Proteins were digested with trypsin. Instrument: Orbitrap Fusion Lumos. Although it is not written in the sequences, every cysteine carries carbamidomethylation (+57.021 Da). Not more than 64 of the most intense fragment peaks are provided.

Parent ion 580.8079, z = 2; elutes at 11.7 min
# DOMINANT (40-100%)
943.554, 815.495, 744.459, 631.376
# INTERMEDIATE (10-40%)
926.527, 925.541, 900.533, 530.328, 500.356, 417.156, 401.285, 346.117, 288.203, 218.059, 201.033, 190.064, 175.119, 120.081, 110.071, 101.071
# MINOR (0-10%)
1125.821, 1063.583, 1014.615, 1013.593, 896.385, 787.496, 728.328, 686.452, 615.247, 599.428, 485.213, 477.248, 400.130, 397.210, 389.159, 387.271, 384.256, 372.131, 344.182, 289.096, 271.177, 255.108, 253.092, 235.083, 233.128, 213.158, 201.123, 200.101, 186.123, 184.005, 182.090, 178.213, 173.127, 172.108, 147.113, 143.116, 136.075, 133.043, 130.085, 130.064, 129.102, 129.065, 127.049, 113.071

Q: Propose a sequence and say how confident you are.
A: GCQALTELLR, almost certain

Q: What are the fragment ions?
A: 101.07 [imm Q]; 133.04 [imm C(cam)]; 172.11 [internal QA-CO]; 175.12 [y1]; 190.06 [a2]; 200.10 [internal QA]; 218.06 [b2]; 271.18 [y2-NH3]; 288.20 [y2]; 289.10 [internal CQ]; 344.18 [internal LTE]; 346.12 [b3]; 384.26 [y3-NH3]; 389.16 [a4]; 400.13 [b4-NH3]; 401.29 [y3]; 417.16 [b4]; 530.33 [y4]; 631.38 [y5]; 744.46 [y6]; 815.50 [y7]; 925.54 [y8-H2O]; 926.53 [y8-NH3]; 943.55 [y8]

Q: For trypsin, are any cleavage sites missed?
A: No, none.